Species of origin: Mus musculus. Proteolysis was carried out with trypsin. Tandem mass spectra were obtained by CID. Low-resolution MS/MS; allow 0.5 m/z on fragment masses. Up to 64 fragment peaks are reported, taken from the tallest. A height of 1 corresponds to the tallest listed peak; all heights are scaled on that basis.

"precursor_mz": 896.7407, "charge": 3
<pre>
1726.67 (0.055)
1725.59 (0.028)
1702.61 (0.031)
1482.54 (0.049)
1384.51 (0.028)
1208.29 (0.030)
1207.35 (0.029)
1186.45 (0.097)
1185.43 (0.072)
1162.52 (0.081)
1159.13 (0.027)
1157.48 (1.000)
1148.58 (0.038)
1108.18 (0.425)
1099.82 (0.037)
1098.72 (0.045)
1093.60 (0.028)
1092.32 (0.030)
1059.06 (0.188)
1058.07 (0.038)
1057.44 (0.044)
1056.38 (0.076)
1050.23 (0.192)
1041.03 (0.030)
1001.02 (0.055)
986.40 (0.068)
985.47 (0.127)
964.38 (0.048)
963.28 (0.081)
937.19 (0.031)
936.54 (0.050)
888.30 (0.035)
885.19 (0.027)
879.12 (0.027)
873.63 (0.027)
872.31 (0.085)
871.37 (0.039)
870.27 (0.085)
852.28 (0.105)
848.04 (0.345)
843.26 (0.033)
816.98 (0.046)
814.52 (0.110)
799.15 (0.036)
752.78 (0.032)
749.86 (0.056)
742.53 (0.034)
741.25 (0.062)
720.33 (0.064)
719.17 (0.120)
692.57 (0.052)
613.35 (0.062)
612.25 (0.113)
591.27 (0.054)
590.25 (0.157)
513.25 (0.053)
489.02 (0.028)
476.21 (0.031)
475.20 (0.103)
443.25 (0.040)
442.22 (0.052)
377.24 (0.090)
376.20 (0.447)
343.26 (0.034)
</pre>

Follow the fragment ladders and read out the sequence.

From precursor m/z 896.7407 and charge 3+, the neutral mass comes to 2687.200 Da.

y-ion series, C-terminus onward, starting at 19.018 (water plus a proton):
y1 376.20: +357.18 = K(+229.16)
y2 475.20: +99.00 = V
y3 590.25: +115.05 = D
y4 719.17: +128.92 = E
y5 848.04: +128.87 = E
y6 963.28: +115.24 = D
y7 1092.32: +129.04 = E
y8 1207.35: +115.03 = D
From the final y ion to the full peptide (MH+): 1480.86 = a stretch of undetermined residues

Starting from a proton (1.007), the b series reads from the N-terminus:
b1 343.26: +342.25 = L/I with the terminal +229.16
b2 442.22: +98.96 = V
b3 513.25: +71.03 = A
b4 612.25: +99.00 = V
b6 870.27: +258.02 = possibly E + E
b(n) 1056.38: +186.11 = a gap consistent with W, or A + D, or E + G, or S + V
b(n) 1185.43: +129.05 = E
b(n) 1725.59: +540.16 = a stretch of undetermined residues

b 1185.43 plus y 1207.35 differs from the neutral mass plus two protons by 296.43 = a stretch of undetermined residues

The steps fix [TMT6plex]-LVAV[258.02 Da][186.11 Da]E[296.43 Da]DEDEEDVK[TMT6plex], where a mass stands for residues that they leave open. Each L may be isoleucine.

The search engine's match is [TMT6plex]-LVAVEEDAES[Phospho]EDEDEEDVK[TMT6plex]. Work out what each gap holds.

- EE: calculated 258.085, observed 258.02
- DA: calculated 186.064, observed 186.11
- S[Phospho]E: calculated 296.041, observed 296.43
Its calculated mass is 2687.199 Da, and the precursor gives 2687.200.

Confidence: firm, 99%
What each peak is:
343.26 → b1
376.20 → y1
377.24 → y1 iso1
442.22 → b2
475.20 → y2
476.21 → y2 iso1
513.25 → b3
590.25 → y3
591.27 → y3 iso1
612.25 → b4
719.17 → y4
720.33 → y4 iso1
749.86 → b12-H3PO4²⁺
814.52 → b13-H3PO4²⁺
816.98 → y11²⁺
843.26 → y12-H2O²⁺
848.04 → y5
852.28 → y12²⁺ or b6-H2O
870.27 → b6
871.37 → b6 iso1
872.31 → b14-H3PO4²⁺
963.28 → y6
964.38 → y6 iso1
985.47 → b15²⁺ or b7
1001.02 → b16-H3PO4²⁺
1050.23 → b16²⁺
1056.38 → b8
1057.44 → b8 iso1
1092.32 → y7
1108.18 → b18-H3PO4²⁺
1185.43 → b9
1207.35 → y8
1725.59 → b13